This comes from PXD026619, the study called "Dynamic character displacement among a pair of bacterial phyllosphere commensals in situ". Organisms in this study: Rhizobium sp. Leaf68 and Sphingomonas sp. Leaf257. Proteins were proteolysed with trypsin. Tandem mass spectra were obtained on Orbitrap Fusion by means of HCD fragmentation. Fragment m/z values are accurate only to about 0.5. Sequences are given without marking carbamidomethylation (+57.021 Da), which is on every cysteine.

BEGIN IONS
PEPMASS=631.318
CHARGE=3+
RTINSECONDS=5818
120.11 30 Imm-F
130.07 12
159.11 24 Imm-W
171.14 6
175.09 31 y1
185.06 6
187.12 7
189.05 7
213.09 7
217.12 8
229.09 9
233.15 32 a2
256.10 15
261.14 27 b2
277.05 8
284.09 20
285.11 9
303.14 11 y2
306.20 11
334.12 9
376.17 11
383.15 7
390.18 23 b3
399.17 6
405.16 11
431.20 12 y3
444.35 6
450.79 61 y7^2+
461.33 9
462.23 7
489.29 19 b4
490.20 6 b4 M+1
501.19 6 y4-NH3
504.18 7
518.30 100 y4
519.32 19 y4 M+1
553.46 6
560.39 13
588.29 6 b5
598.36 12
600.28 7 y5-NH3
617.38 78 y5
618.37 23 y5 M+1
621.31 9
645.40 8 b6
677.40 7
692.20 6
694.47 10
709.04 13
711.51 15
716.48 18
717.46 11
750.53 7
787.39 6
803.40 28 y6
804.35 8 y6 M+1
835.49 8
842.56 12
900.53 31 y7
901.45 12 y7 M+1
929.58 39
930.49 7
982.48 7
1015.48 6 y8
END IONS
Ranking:
  LFEVVGMTDPWVSQQR (firm)
Modifications: none | Formula: C85H130N22O25S | Explained intensity: 60% | Bonds covered: 13 of 15 | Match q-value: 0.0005